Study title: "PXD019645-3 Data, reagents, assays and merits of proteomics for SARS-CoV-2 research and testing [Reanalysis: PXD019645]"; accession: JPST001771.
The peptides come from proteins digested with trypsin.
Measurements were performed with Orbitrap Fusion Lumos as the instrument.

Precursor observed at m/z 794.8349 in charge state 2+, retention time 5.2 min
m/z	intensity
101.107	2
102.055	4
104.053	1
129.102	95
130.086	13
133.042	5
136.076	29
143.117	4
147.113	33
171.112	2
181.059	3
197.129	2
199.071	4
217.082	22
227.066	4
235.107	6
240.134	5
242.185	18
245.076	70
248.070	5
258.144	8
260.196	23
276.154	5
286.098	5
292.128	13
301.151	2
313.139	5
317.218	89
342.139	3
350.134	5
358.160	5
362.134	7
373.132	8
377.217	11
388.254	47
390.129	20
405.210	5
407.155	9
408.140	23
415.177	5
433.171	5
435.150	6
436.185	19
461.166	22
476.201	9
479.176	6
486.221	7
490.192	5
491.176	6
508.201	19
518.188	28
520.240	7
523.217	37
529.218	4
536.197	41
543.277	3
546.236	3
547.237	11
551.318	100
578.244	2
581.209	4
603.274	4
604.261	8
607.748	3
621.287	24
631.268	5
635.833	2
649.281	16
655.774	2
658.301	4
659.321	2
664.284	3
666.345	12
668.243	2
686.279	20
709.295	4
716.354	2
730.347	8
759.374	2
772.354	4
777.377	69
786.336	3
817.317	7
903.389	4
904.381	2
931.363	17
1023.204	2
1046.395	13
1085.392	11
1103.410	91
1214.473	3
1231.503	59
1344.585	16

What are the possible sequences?
DELKGDNMYSC[+57.0215]EK [99%]

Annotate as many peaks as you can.
y1: 147.11
y2: 276.15
y3: 436.19
y4: 523.22
y5: 686.28
y6: 817.32
y7: 931.36
y8: 1046.40
y9: 1103.41
y10: 1231.50
y11: 1344.59
b2: 245.08
b3: 358.16
b5: 543.28
b6: 658.30
b7: 772.35
b8: 903.39
y1-H2O: 129.10
y1-NH3: 130.09
y2-H2O: 258.14
y9-H2O: 1085.39
y10-NH3: 1214.47
y10-NH3++: 607.75
y11-NH3++: 664.28
b2-H2O: 227.07
a2: 217.08
KGD internal: 301.15
K immonium: 101.11
E immonium: 102.06
M immonium: 104.05
C(cam) immonium: 133.04
Y immonium: 136.08

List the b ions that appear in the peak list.
b2, b3, b5, b6, b7 and b8.

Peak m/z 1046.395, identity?
m/z 1046.395 is due to y8, that is, the last 8 residues (DNMYSCEK), charge 1+.